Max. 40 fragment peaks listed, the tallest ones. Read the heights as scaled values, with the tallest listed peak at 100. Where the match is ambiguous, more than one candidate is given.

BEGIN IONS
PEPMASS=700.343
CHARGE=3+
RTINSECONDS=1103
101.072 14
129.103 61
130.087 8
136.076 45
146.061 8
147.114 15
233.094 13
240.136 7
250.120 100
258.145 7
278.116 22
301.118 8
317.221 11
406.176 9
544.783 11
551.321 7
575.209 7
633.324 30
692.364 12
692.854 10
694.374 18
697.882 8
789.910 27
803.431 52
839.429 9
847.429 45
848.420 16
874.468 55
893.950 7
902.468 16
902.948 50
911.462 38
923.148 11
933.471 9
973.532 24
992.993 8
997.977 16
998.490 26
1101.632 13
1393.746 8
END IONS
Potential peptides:
1) NYQDGQYEKVAGINSDAVK (very strong)
Mods: none; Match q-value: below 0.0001; From protein: Aldehyde ferredoxin oxidoreductase (DEACI_1279, A0A8S0XB11); Residues: 259-277; Neutral mass: 2098.007 Da; Order not fixed by the main ion series: G5-Q6, Y7-E8, G12-I13, N14-D16, A17-V18
Ions assigned: immonium Q at 101.07; y1-H2O at 129.10; y1-NH3 at 130.09; immonium Y at 136.08; y1 at 147.11; internal EK-H2O at 240.14; a2 at 250.12; internal EK at 258.15; b2 at 278.12; internal QDG at 301.12; y3 at 317.22; b3 at 406.18; y11++ at 551.32; y6 at 633.32; y15++ at 789.91; y8 at 803.43; y16++ at 847.43; y9 at 874.47; y17-NH3++ at 902.95; y17++ at 911.46; y10 at 973.53; y18++ at 992.99; y11 at 1101.63; y13 at 1393.75

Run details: The sample material stems from Acididesulfobacillus acetoxydans. The sample: strain: DSM 29876; material: cells; medium: anoxic basal medium with glycerol and yeast extract; time: mid-exponential phase; treatment: sulfate as electron acceptor (20 mM sulfate). The proteins had been digested by trypsin. Acquisition details: instrument Orbitrap Exploris 480, fragmentation HCD.